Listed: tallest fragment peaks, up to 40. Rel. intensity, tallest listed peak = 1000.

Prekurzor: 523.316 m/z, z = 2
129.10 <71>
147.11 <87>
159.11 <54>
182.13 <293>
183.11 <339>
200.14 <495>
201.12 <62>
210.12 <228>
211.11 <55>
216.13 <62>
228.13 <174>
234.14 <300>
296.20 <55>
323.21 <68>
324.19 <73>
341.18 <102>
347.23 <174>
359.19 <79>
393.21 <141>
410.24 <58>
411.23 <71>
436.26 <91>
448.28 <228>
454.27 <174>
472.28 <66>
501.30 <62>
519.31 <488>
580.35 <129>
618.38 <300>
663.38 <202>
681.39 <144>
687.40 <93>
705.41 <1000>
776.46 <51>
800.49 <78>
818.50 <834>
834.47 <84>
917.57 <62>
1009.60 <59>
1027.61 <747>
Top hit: QVISVATLSK
P(correct): 0.99
Elemental formula: C46H84N12O15 | Explained intensity: 73% | Cleavages seen: 9 of 9 | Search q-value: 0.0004 | Measured neutral mass: 1044.617 Da | Residues the ladder does not order: none
What each peak is:
129.10 <71> [y1-H2O]
147.11 <87> [y1]
159.11 <54> [?]
182.13 <293> [?]
183.11 <339> [int IS-H2O]
200.14 <495> [a2]
201.12 <62> [int IS]
210.12 <228> [b2-H2O]
211.11 <55> [b2-NH3]
216.13 <62> [y2-H2O]
228.13 <174> [b2]
234.14 <300> [y2]
296.20 <55> [?]
323.21 <68> [b3-H2O]
324.19 <73> [b3-NH3]
341.18 <102> [?]
347.23 <174> [y3]
359.19 <79> [int SVAT]
393.21 <141> [?]
410.24 <58> [b4-H2O]
411.23 <71> [b4-NH3]
436.26 <91> [?]
448.28 <228> [y4]
454.27 <174> [?]
472.28 <66> [?]
501.30 <62> [y5-H2O]
519.31 <488> [y5]
580.35 <129> [b6-H2O]
618.38 <300> [y6]
663.38 <202> [?]
681.39 <144> [b7-H2O]
687.40 <93> [y7-H2O]
705.41 <1000> [y7]
776.46 <51> [?]
800.49 <78> [y8-H2O]
818.50 <834> [y8]
834.47 <84> [?]
917.57 <62> [y9]
1009.60 <59> [?]
1027.61 <747> [?]

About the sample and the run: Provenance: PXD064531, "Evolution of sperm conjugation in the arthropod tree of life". Conditions of this sample: organism: Cuerna striata; material: spermatostyles (pooled from several males); extract: SDS-PAGE gel slice, in-gel tryptic digest; fraction: gel slice 3. Digested with trypsin. Instrument of acquisition: Orbitrap Fusion Lumos.